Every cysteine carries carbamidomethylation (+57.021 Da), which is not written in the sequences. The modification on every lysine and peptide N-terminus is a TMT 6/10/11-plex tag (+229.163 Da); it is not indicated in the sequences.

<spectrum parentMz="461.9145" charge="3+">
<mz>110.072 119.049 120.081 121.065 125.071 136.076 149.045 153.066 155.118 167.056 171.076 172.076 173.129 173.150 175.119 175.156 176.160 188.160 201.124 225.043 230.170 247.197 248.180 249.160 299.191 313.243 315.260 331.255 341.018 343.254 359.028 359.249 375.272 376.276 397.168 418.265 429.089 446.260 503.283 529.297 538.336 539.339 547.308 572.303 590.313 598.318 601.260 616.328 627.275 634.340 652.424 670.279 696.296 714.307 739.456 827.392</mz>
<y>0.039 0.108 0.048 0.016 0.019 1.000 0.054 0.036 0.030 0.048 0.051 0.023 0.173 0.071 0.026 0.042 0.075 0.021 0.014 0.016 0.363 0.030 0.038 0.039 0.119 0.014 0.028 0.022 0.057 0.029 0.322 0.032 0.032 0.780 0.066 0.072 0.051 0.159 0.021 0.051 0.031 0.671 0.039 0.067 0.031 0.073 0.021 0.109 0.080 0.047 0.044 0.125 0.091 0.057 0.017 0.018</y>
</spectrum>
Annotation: 136.08 = Imm-Y | 376.28 = y1 | 539.34 = y2 | 230.17 = cleaved tag | 173.13 = int. SL-28 | 446.26 = b2-98 | 627.28 = b3-18 | 397.17 = b1 | 714.31 = b4-18 | 120.08 = Imm-F | 634.34 = b4-98 | 652.42 = y3 | 547.31 = b3-98 | 359.25 = y1-17 | 827.39 = b5-18 | 739.46 = y4 | 201.12 = int. SL
Peptide call: S[Phospho]FTSLYK [almost certain]
Calculated monoisotopic mass: 1382.7253 Da; Matched intensity: 63%; Protein match: Centrosomal protein of 170 kDa (CEP170, Q5SW79); Position in protein: 958-964; Taxon: Homo sapiens; Precursor neutral mass: 1382.722 Da

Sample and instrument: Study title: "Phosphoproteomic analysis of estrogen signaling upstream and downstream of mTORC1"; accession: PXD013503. The biological material was derived from Homo sapiens. The study examines how estrogen signaling in breast cancer cells acts upstream and downstream of mTORC1 by comparing phosphoproteomes of cells treated with estrogen alone or with estrogen plus the mTOR inhibitor rapamycin. The samples were TMT-labelled and pooled, and each run holds all conditions mixed. Sample details: strain: MCF-7; material: cells; mixed conditions: estrogen; estrogen plus rapamycin. Acquisition instrument: Q Exactive.